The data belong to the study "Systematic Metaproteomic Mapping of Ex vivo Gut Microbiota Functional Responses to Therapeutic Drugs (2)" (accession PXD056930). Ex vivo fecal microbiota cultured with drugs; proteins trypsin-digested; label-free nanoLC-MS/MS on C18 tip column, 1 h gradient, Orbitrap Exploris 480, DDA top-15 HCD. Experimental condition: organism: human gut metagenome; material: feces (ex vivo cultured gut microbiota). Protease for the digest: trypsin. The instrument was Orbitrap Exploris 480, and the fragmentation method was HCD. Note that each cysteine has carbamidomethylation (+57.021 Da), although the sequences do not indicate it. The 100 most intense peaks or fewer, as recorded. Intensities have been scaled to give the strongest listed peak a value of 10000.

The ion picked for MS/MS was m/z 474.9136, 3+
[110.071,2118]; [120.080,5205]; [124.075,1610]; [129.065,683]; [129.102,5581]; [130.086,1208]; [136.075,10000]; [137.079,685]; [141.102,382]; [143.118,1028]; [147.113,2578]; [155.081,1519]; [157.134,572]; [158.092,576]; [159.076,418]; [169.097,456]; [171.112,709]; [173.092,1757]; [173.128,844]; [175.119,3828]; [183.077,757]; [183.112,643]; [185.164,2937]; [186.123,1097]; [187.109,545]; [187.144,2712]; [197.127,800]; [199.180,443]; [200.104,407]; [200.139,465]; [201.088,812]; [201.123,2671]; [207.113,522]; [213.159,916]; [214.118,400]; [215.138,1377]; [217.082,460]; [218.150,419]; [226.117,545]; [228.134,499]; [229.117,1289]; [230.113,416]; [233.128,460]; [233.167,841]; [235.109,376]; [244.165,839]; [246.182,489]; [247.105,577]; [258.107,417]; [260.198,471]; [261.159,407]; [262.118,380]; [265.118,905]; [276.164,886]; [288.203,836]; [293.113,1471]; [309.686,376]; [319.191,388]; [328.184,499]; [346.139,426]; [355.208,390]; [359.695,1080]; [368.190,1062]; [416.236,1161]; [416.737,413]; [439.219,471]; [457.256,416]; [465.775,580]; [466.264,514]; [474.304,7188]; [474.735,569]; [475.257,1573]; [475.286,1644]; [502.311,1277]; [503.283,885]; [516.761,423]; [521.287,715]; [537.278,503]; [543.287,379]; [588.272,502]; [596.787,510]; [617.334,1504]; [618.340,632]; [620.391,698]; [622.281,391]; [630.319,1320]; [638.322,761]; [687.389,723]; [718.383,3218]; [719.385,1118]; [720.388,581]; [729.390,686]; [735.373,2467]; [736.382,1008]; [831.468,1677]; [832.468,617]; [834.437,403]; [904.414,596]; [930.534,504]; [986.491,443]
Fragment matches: 175.119 (y1) | 502.311 (y4) | 617.334 (y5) | 718.383 (y6) | 359.695 (y6^2) | 831.468 (y7) | 416.236 (y7^2) | 930.534 (y8) | 465.775 (y8^2) | 201.088 (b2) | 158.092 (y1-17) | 457.256 (y8-17^2) | 521.287 (y9-18^2) | 183.077 (b2-18) | 346.139 (b3-18) | 173.092 (a2) | 136.075 (Imm-Y) | 137.079 (Imm-Y iso1) | 416.737 (y7^2 iso1) | 618.340 (y5 iso1) | 719.385 (y6 iso1) | 720.388 (y6 iso2) | 832.468 (y7 iso1)
Candidate: EAYEVLTDAQKR - almost certain, 99%
Chemical formula: C61H99N17O22 | Calculated mass: 1421.7151 Da | Precursor mass error: +2.7 ppm | Explained intensity: 30% | Bond coverage: 7 of 11 | Precursor neutral mass: 1421.719 Da | Stretches of unproven order: E1-A2, Y3-E4, A9-K11